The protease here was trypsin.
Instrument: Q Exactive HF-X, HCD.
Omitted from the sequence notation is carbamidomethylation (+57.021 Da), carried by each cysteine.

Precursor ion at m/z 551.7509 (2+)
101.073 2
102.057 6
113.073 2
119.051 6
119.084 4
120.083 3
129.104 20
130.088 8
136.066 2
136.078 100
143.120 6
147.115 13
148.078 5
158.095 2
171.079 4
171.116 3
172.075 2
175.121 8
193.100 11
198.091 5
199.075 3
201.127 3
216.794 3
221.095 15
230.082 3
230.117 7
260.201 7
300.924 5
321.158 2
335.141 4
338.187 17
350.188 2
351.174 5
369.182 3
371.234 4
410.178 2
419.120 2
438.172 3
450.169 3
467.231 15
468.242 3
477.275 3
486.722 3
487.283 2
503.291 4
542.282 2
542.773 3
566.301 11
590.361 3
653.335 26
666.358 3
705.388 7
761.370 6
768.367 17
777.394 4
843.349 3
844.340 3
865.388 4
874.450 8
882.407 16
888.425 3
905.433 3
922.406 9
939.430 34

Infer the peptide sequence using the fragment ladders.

The precursor m/z of 551.7509 at charge 2+ translates to a neutral mass of 1101.487 Da.

Reading the y ions from the C-terminus, with water plus a proton (19.018) as the start:
y1 175.121: +156.103 = R
y2 338.187: +163.066 = Y
y3 467.231: +129.044 = E
y4 566.301: +99.070 = V
y5 653.335: +87.034 = S
y6 768.367: +115.032 = D
y7 882.407: +114.040 = N
y8 939.430: +57.023 = G
Subtract the last y ion from the whole peptide (MH+): 163.06 = Y

In the b series, reading runs from the N-terminus and begins at a proton (1.007):
b2 221.095: +220.088 = maybe G + Y; order not shown
b3 335.141: +114.046 = N
b4 450.169: +115.028 = D

The peptide YGNDSVEYR is the match, with a theoretical mass of 1101.473 Da.

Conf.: secure, 99%
Peak identities:
- 175.121: y1 +R
- 338.187: y2 +Y
- 467.231: y3 +E
- 566.301: y4 +V
- 653.335: y5 +S
- 768.367: y6 +D
- 882.407: y7 +N
- 939.430: y8 +G
- 221.095: b2 +YG
- 335.141: b3 +N
- 450.169: b4 +D
- 158.095: y1-17
- 321.158: y2-17
- 865.388: y7-17
- 922.406: y8-17
- 193.100: a2
- 172.075: int(GN)
- 230.082: int(ND)
- 102.057: imm(E)
- 136.078: imm(Y)